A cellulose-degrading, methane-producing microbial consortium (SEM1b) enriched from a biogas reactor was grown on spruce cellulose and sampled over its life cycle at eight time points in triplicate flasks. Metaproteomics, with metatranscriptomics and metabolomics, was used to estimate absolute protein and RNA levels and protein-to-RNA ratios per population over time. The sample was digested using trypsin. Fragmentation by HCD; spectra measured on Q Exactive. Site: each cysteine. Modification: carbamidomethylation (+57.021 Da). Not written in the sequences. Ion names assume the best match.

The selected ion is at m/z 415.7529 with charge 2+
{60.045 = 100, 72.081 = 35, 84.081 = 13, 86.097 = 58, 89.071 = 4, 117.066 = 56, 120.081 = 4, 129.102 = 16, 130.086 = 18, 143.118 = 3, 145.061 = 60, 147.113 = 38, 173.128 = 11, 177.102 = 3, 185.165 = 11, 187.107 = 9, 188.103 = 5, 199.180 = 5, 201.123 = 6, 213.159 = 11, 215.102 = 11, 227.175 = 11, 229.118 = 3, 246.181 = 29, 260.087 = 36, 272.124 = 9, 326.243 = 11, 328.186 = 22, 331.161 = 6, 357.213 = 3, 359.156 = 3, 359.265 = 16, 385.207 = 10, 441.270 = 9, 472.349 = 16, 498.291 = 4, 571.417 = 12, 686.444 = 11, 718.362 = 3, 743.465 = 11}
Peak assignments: a1 = 60.045, V immonium = 72.081, K-NH3 immonium = 84.081, L/I immonium = 86.097, a2 = 117.066, y1-H2O = 129.102, y1-NH3 = 130.086, b2 = 145.061, y1 = 147.113, VL-CO internal = 185.165, DV-CO internal = 187.107, LL-CO internal = 199.180, VL internal = 213.159, DV internal = 215.102, LL internal = 227.175, y2 = 246.181, b3 = 260.087, GDV internal = 272.124, VLL internal = 326.243, DVL internal = 328.186, a4 = 331.161, b4 = 359.156, y3 = 359.265, GDVL internal = 385.207, DVLL internal = 441.270, y4 = 472.349, y5 = 571.417, y6 = 686.444, y7 = 743.465
What it could be: {"SGDVLLVK": 0.99}
Mods: none
Monoisotopic mass: 829.4909 Da
Error: +0.4 ppm
Backbone bonds with an ion: 7 of 7
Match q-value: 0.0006
Source protein: UDP-N-acetylmuramoyl-tripeptide--D-alanyl-D-alanine ligase (murF, A3DE30)
Protein's organism: Acetivibrio thermocellus
Order not fixed by the main ion series: none